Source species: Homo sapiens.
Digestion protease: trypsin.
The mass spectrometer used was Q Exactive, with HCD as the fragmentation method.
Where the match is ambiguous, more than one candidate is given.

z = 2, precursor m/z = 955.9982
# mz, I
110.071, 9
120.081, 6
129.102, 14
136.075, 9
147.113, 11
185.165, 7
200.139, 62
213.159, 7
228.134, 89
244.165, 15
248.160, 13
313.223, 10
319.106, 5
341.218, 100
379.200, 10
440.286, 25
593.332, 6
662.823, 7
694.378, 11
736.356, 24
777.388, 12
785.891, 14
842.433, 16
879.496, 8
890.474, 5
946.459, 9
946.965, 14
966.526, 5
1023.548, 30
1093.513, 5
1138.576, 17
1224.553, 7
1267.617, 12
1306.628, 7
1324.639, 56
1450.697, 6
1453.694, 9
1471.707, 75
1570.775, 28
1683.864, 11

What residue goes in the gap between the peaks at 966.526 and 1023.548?
The interval measures 57.022 and matches glycine (G), residue mass 57.021.

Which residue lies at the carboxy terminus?
K, that is, lysine.

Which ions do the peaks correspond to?
y1 +K	147.113
y2 +T	248.160
y3 +M	379.200
y5 +TL	593.332
y6 +T	694.378
y8 +GK	879.496
y9 +S	966.526
y10 +G	1023.548
y11 +D	1138.576
y12 +E	1267.617
y13 +G	1324.639
y13(2+)	662.823
y14 +F	1471.707
y14(2+)	736.356
y15 +V	1570.775
y15(2+)	785.891
y16 +L	1683.864
y16(2+)	842.433
b2 +NI	228.134
b3 +L	341.218
b4 +V	440.286
y1-H2O	129.102
y13-H2O	1306.628
y14-H2O	1453.694
a2	200.139
a3	313.223
int LV-CO	185.165
int LV	213.159
immonium F	120.081

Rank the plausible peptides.
NILVFGEDGSGKTTLMTK
Confidence in the match: 99%

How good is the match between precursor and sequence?
The calculated m/z equals 955.9982; accordingly, the error equals 0.0 ppm.

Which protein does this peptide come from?
Cytoplasmic dynein 1 light intermediate chain 2 (DYNC1LI2, O43237), residues 56 to 73.

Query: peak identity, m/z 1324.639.
m/z 1324.639, ion y13, the last 13 residues (GEDGSGKTTLMTK), charge 1+.